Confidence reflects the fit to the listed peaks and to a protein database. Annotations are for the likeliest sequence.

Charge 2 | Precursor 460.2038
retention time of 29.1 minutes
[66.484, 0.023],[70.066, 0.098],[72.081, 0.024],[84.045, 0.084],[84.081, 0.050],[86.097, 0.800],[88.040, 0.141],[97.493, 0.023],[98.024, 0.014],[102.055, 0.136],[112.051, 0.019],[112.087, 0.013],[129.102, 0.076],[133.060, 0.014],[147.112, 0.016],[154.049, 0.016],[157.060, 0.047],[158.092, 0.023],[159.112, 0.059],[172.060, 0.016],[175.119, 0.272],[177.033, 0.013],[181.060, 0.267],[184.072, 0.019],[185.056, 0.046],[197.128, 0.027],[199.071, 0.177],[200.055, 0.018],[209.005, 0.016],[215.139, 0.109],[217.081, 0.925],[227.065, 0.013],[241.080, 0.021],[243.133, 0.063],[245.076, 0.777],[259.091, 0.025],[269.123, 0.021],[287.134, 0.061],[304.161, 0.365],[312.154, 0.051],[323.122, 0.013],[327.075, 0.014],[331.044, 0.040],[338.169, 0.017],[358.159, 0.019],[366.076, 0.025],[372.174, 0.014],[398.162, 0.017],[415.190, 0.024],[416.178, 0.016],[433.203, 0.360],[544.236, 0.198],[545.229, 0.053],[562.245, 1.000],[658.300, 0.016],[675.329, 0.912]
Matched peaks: y1 +R = 175.119; y2 +E = 304.161; y3 +E = 433.203; y4 +E = 562.245; y5 +I = 675.329; y5^2+ = 338.169; b2 +DE = 245.076; b3 +I = 358.159; y1-NH3 = 158.092; y2-NH3 = 287.134; y3-H2O = 415.190; y3-NH3 = 416.178; y4-H2O = 544.236; y5-NH3 = 658.300; b2-H2O = 227.065; a1 = 88.040; a2 = 217.081; int. EI-CO = 215.139; int. EE-H2O = 241.080; int. EI = 243.133; int. EE = 259.091; int. EIE = 372.174; imm. E-H2O = 84.045; imm. L/I = 86.097; imm. E = 102.055; imm. R-NH3 = 112.087
What it could be:
* DEIEEER	firm, 99%
Chemical formula: C36H58N10O18 | Precursor mass error: -0.0 ppm | Share of listed intensity explained: 83% | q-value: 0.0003 | Order not fixed by the main ion series: D1-E2

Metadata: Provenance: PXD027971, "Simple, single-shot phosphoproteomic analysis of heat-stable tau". Organisms in this study: Macaca mulatta and Rattus norvegicus. Conditions of this sample: material: dorsolateral prefrontal cortex; time: 7 years of age; age group: young; extract: heat-stable fraction, total lysate (unenriched). Digestion: trypsin. Measurements were performed with Q Exactive as the instrument.